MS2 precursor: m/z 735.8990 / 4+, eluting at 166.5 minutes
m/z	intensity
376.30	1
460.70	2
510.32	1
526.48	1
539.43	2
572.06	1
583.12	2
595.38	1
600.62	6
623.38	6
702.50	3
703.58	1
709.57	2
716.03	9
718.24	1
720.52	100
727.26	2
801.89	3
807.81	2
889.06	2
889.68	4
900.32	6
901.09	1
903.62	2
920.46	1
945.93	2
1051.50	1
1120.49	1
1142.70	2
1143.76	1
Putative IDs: {"[TMT6plex]-LMC[Carbamidomethyl]TNAMIYNK[TMT6plex]PETIYYK[TMT6plex]": "90%"}
PTMs: a TMT 6/10/11-plex tag on the N-terminus, carbamidomethylation on C3, a TMT 6/10/11-plex tag on K11 and a TMT 6/10/11-plex tag on K18 | Molecular formula: C125[13C]12H217N26[15N]3O35S3 | Theoretical neutral mass: 2939.5568 Da | Bond coverage: 4 of 17 | Protein: Bromodomain-containing protein 7 (BRD7, Q9NPI1) | Taxon: Homo sapiens | Observed mass: 2939.567 Da | Residues the ladder does not order: L1-M7, I8-K11, P12-I15, Y17-K18
Peaks accounted for: {"539.43": "y2", "702.50": "y3", "703.58": "y3 isotope", "900.32": "b11++", "945.93": "y11++", "1142.70": "y7", "1143.76": "y7 isotope"}

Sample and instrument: The material is from Homo sapiens. Sample conditions: run type: fraction series; strain: Jurkat; material: cells; health: T-cell acute lymphoblastic leukemia cell line; time: 4 hours; tmt channels: vehicle (DMSO) x3, ALV1 1 µM, ALV2 1 µM; fraction: 21. Digestion protease: trypsin. Acquisition details: instrument Orbitrap Fusion Lumos, fragmentation CID. Fragments were measured at unit resolution, so match them within 0.5 m/z.